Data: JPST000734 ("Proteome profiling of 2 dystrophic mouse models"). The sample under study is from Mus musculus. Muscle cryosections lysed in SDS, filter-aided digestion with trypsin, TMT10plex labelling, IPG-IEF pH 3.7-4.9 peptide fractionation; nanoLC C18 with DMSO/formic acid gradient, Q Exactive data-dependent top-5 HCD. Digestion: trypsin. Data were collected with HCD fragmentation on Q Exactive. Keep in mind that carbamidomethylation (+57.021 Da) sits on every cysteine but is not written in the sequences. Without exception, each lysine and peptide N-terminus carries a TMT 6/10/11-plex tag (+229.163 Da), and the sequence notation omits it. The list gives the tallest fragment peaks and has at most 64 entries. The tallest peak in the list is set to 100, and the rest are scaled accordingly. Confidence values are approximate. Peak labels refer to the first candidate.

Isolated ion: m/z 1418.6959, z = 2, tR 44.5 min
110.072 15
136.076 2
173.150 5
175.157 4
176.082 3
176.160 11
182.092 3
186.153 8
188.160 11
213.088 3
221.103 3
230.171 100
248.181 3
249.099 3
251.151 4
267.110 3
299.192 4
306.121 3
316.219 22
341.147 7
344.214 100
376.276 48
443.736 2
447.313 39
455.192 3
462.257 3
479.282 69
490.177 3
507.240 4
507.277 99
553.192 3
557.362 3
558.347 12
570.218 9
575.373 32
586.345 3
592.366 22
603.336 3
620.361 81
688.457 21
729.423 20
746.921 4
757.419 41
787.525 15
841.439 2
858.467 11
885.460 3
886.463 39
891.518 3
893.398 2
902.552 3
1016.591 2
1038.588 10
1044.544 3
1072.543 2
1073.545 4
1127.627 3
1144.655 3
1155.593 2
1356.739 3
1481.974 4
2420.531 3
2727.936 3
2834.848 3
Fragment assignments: y1 +K 376.28, y2 +A 447.31, y3 +Q 575.37, y4 +I 688.46, y5 +V 787.53, y6 +D 902.55, y7 +N 1016.59, y8 +Q 1144.66, y10 +PD 1356.74, b1 +N 344.21, b2 +Y 507.28, b3 +L 620.36, b4 +H 757.42, b5 +E 886.46, b6 +W 1072.54, y3-H2O 557.36, y3-NH3 558.35, y8-NH3 1127.63, b3-NH3 603.34, a1 316.22, a2 479.28, a3 592.37, a4 729.42, a5 858.47, a6 1044.54, internal PD 213.09, internal HE-H2O 249.10, internal LH 251.15, internal HE 267.11, internal PDQ 341.15, internal PDQN 455.19, internal PDQND 570.22, imm. H 110.07, imm. Y 136.08, whole tag 230.17
Best hit: NYLHEWTCM[Oxidation]PDQNDVIQAK (99%)
PTMs: oxidation on M9 | Formula: C118[13C]8H192N30[15N]2O38S2 | Share of listed intensity explained: 88% | From protein: Nebulin (Neb, A0A571BF58) | Protein positions: 4807-4825